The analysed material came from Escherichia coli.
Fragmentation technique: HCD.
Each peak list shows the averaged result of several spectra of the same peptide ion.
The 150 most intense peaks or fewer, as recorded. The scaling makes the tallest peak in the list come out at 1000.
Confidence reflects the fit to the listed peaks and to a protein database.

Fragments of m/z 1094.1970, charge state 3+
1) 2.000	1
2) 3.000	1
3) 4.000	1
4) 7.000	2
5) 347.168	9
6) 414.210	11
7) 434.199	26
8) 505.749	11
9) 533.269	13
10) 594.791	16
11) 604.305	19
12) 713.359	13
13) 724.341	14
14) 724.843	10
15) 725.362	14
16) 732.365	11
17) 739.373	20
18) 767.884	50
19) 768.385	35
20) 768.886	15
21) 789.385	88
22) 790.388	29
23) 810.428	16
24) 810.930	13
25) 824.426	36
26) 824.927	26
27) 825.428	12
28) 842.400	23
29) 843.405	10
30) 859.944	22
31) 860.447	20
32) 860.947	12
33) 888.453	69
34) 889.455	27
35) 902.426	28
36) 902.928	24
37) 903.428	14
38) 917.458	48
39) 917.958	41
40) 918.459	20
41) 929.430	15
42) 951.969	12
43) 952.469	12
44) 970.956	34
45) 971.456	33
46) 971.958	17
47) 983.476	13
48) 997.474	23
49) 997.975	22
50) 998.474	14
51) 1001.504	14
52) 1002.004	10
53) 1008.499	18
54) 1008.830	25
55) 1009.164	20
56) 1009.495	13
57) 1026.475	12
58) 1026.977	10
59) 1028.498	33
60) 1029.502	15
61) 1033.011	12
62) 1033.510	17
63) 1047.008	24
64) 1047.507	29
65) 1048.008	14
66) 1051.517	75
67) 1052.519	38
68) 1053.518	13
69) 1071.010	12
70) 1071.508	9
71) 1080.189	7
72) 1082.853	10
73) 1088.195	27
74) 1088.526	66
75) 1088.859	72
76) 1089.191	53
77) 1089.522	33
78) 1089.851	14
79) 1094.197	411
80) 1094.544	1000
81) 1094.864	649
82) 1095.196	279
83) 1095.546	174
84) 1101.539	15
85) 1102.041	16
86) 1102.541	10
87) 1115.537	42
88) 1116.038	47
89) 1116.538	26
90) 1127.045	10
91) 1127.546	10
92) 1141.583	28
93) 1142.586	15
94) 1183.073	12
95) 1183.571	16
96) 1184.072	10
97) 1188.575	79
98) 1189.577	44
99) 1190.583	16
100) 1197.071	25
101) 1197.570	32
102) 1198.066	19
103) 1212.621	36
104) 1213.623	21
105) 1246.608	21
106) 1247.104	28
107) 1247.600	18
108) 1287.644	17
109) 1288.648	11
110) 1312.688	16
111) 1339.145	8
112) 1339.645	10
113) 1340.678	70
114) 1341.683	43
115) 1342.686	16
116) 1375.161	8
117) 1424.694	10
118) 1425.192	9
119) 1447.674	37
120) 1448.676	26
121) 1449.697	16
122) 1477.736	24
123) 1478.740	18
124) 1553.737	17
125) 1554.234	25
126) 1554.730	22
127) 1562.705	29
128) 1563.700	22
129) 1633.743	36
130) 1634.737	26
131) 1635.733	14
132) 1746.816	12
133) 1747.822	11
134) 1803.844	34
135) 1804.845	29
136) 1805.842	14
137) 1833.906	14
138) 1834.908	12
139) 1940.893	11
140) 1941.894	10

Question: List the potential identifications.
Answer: AADREAVESVLAQHGLADC[+57.0215]VHYVGQAVSGDR
Confidence: 99%

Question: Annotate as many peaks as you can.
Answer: 347.17 [y3], 414.21 [b4], 434.20 [y4], 505.75 [b10-H2O++], 533.27 [y5], 594.79 [y11++], 604.31 [y6], 713.36 [b7], 724.34 [y13++], 724.84 [y13++ 13C], 732.37 [y7], 739.37 [b14++], 767.88 [b15++], 768.39 [b15++ 13C], 768.89 [b15++ 13C2], 789.39 [y8], 790.39 [y8 13C], 824.43 [b16++], 824.93 [b16++ 13C], 825.43 [b16++ 13C2], 842.40 [b8], 843.41 [b8 13C], 859.94 [b17++], 860.45 [b17++ 13C], 860.95 [b17++ 13C2], 888.45 [y9], 889.46 [y9 13C], 902.43 [y17++], 902.93 [y17++ 13C], 903.43 [y17++ 13C2], 917.46 [b18++], 917.96 [b18++ 13C], 918.46 [b18++ 13C2], 929.43 [b9], 970.96 [y18++], 971.46 [y18++ 13C], 971.96 [y18++ 13C2], 997.47 [b19++], 997.98 [b19++ 13C], 998.47 [b19++ 13C2], 1008.50 [y28+++], 1008.83 [y28+++ 13C], 1009.16 [y28+++ 13C2], 1009.50 [y28+++ 13C3], 1026.48 [y19-NH3++], 1026.98 [y19-NH3++ 13C], 1028.50 [b10], 1029.50 [b10 13C], 1033.51 [y10-H2O], 1047.01 [b20++], 1047.51 [b20++ 13C], 1048.01 [b20++ 13C2], 1051.52 [y10], 1052.52 [y10 13C], 1053.52 [y10 13C2], 1088.20 [prec-H2O+++], 1088.53 [prec-NH3+++], 1088.86 [prec-NH3+++ 13C], 1089.19 [prec-NH3+++ 13C2], 1089.52 [prec-NH3+++ 13C3], 1094.20 [prec+++], 1094.54 [prec+++ 13C], 1094.86 [prec+++ 13C2], 1095.20 [prec+++ 13C3], 1115.54 [b21++], 1116.04 [b21++ 13C], 1116.54 [b21++ 13C2], 1127.05 [y21++], 1127.55 [y21++ 13C], 1141.58 [b11], 1142.59 [b11 13C], 1188.58 [y11], 1189.58 [y11 13C], 1190.58 [y11 13C2], 1197.07 [b22++], 1197.57 [b22++ 13C], 1198.07 [b22++ 13C2], 1212.62 [b12], 1213.62 [b12 13C], 1246.61 [b23++], 1247.10 [b23++ 13C], 1247.60 [b23++ 13C2], 1287.64 [y12], 1288.65 [y12 13C], 1312.69 [a13], 1339.15 [b25++], 1339.65 [b25++ 13C], 1340.68 [b13], 1341.68 [b13 13C], 1342.69 [b13 13C2], 1447.67 [y13], 1448.68 [y13 13C], 1449.70 [y13 13C2], 1477.74 [b14], 1478.74 [b14 13C], 1553.74 [b30++], 1554.23 [b30++ 13C], 1554.73 [b30++ 13C2], 1562.71 [y14], 1563.70 [y14 13C], 1633.74 [y15], 1634.74 [y15 13C], 1635.73 [y15 13C2], 1746.82 [y16], 1747.82 [y16 13C], 1803.84 [y17], 1804.85 [y17 13C], 1805.84 [y17 13C2], 1833.91 [b18], 1834.91 [b18 13C], 1940.89 [y18], 1941.89 [y18 13C]